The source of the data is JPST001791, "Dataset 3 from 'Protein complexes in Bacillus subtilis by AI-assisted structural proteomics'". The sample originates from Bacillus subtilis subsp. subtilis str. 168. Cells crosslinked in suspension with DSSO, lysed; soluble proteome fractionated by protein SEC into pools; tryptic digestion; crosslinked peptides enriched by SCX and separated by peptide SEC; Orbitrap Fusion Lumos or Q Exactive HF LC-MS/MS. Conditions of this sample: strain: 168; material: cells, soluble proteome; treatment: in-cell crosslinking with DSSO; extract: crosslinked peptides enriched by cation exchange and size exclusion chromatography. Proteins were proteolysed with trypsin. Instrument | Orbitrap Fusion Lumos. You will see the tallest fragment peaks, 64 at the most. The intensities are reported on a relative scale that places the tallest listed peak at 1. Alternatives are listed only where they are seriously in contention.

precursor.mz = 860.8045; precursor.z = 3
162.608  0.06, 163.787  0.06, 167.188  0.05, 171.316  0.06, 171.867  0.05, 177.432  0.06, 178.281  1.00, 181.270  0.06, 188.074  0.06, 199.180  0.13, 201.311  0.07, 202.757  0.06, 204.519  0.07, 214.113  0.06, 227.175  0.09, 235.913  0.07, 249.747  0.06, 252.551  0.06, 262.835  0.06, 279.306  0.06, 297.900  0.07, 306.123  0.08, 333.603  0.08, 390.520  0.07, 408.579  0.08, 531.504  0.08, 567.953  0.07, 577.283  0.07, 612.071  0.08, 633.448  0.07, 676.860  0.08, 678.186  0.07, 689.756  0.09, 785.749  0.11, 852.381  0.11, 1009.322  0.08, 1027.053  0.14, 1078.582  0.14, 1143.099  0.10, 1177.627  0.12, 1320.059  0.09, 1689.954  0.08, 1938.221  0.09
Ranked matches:
- LLAETGTTLHM(+15.99)VLHAVFHVFLSK (confidence 60%)
Observed mass: 2579.392 Da
Fragment assignments: 1027.053 -> y18^2, 1177.627 -> y21^2, 227.175 -> b2, 199.180 -> a2